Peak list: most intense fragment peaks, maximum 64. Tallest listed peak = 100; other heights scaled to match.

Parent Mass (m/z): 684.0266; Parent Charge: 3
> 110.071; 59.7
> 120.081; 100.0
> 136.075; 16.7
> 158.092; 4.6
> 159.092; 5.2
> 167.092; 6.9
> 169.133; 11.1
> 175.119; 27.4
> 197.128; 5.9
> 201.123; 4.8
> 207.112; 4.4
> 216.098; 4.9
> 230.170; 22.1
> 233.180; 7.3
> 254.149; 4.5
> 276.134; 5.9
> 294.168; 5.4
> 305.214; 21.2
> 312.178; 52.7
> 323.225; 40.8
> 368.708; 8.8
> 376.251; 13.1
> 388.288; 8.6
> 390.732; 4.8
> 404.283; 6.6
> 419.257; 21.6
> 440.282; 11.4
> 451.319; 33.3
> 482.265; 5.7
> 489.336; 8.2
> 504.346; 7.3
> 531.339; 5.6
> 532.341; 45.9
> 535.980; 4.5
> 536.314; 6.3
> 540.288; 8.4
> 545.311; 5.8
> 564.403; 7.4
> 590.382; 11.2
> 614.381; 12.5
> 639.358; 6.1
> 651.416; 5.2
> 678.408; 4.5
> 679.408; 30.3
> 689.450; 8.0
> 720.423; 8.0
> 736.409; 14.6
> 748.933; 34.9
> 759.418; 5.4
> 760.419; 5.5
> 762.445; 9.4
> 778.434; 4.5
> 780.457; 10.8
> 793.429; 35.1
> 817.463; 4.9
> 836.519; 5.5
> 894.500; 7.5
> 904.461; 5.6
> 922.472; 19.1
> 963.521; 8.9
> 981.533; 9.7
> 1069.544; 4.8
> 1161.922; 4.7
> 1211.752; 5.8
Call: [TMTpro]-NLFTNSFEGPVLDHR
Conf.: 99%
Modified residues: a TMTpro tag on the N-terminus
Precursor mass error: -1.2 ppm
Cleavages seen: 13 of 14
Neutral mass: 2049.058 Da
Peptide ends: one end was not made by the enzyme
Order taken from the database: L12-D13
Assigned peaks: Imm-H at 110.071, Imm-F at 120.081, y1-NH3+ at 158.092, internal-PV-CO at 169.133, y1+ at 175.119, internal-PV at 197.128, internal-TN at 216.098, internal-GPV at 254.149, y2-H2O+ at 294.168, whole tag at 305.214, y2+ at 312.178, y6++ at 368.708, b1+ at 419.257, a2+ at 504.346, b2+ at 532.341, y4+ at 540.288, y5+ at 639.358, a3+ at 651.416, b3+ at 679.408, y6+ at 736.409, b4-H2O+ at 762.445, b4+ at 780.457, y7+ at 793.429, b5+ at 894.500, y8-H2O+ at 904.461, y8+ at 922.472, b6-H2O+ at 963.521, b6+ at 981.533, y9+ at 1069.544

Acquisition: This one is from Homo sapiens. Proteolysis: trypsin. The instrument in this experiment was Orbitrap Exploris 480; ions were fragmented by HCD.